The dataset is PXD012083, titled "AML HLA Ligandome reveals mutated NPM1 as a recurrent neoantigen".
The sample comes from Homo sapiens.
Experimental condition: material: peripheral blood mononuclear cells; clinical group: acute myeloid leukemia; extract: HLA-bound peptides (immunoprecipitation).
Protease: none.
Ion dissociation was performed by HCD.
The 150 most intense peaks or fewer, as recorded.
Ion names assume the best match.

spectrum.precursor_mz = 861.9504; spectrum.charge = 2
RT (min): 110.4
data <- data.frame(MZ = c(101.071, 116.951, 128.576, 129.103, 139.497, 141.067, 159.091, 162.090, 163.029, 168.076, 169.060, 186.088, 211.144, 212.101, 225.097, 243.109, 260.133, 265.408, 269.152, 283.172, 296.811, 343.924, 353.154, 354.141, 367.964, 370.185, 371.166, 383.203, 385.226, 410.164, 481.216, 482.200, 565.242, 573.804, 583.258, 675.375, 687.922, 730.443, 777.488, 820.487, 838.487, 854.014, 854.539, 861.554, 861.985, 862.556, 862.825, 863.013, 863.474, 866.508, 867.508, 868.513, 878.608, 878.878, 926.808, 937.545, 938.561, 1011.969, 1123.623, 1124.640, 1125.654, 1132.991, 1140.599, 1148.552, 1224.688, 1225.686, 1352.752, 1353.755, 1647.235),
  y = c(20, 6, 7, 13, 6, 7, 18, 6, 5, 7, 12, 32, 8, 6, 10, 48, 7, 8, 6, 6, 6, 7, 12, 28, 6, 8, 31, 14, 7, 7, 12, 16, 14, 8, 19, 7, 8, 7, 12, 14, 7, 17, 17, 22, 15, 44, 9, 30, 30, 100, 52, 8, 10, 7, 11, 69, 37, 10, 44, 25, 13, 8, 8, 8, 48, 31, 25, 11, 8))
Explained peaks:
* 101.07 = a1+
* 159.09 = immonium W
* 168.08 = b2-H2O+
* 169.06 = b2-NH3+
* 186.09 = b2+
* 211.14 = PL internal
* 225.10 = b3-H2O+
* 243.11 = b3+
* 353.15 = b4-H2O+
* 354.14 = b4-NH3+
* 371.17 = b4+
* 383.20 = PER internal
* 481.22 = b5-H2O+
* 482.20 = b5-NH3+
* 866.51 = y8+
* 867.51 = y8+ 13C
* 868.51 = y8+ 13C2
* 937.55 = y9+
* 1123.62 = y10+
* 1224.69 = y11+
* 1225.69 = y11+ 13C
* 1352.75 = y12+
* 1353.76 = y12+ 13C
Best hit: QGGQQTWAPERPLVGV
Estimated confidence: good
Monoisotopic mass: 1721.8849 Da
Precursor mass error: +0.8 ppm
Intensity explained: 54%
Bond coverage: 7 of 15
From protein: Filamin-A (FLNA, P21333)
Residues: 1765-1780
Species: Homo sapiens
Observed mass: 1721.886 Da